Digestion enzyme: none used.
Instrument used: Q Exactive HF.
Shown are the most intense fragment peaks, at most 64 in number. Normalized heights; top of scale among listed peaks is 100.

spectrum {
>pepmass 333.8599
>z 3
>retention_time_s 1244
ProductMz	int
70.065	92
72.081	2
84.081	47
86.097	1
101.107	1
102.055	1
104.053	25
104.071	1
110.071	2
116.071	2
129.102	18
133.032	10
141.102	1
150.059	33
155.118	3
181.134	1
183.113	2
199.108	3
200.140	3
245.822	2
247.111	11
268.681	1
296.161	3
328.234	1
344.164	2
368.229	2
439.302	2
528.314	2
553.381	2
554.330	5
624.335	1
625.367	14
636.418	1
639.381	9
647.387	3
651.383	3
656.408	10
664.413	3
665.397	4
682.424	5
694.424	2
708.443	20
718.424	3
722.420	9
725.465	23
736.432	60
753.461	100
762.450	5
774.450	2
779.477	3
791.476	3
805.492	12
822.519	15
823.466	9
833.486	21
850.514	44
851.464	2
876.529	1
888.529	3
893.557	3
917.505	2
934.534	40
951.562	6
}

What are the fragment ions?
y1 +M 150.059
y2 +P 247.111
y3 +P 344.164
b2 +KA 200.140
b3 +K 328.234
b6 +KEA 656.408
b7 +P 753.461
b8 +P 850.514
b2-17 183.113
b4-17 439.302
b6-17 639.381
b7-17 736.432
b7-18^2 368.229
b8-17 833.486
a1 101.107
a7 725.465
a8 822.519
immonium P 70.065
immonium K-17 84.081
immonium E 102.055
immonium M 104.053

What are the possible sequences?
- KAKKEAPPM 0.99

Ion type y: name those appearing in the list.
y1, y2 and y3.

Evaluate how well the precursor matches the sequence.
We calculate m/z 333.8600, so the error is -0.4 ppm.

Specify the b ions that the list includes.
b2, b3, b6, b7 and b8.